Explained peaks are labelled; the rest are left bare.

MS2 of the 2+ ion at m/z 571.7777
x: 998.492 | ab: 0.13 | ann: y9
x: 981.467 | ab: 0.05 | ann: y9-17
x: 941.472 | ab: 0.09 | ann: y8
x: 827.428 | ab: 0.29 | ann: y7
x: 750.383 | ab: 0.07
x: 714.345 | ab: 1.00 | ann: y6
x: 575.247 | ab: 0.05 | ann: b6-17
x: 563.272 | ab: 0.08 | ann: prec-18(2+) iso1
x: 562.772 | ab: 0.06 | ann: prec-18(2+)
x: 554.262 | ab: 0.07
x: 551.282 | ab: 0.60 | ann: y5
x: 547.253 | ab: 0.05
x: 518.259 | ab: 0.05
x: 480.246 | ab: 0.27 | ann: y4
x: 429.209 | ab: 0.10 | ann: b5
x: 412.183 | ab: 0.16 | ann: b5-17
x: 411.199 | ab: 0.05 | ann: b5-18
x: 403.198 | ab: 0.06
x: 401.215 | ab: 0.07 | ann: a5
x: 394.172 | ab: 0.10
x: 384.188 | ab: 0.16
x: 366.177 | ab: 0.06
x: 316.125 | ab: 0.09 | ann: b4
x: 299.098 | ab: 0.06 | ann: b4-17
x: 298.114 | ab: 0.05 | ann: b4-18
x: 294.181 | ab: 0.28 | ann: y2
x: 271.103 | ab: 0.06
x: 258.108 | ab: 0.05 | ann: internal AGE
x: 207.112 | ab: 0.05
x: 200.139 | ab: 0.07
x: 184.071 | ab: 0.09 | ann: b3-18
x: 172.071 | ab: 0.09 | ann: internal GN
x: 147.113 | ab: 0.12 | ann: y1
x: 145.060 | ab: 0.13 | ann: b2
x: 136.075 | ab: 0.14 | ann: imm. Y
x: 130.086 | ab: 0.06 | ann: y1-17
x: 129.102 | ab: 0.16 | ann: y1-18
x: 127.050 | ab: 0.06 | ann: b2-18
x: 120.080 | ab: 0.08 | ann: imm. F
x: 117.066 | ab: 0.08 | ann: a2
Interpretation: GSGNLYAGEFK [fairly confident, 90%] / GSGNIYAGEFK [doubtful, 10%]
Elemental formula: C51H75N13O17
Error: +0.4 ppm
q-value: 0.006
Neutral mass: 1141.541 Da
Termini: one end was not made by the enzyme

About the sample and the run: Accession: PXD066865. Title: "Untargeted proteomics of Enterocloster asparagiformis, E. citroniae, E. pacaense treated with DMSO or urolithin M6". Recorded for this sample: material: cell lysate; treatment: vehicle (DMSO); time: 4 h. Protease: trypsin. The experiment used Orbitrap Fusion as its mass spectrometer.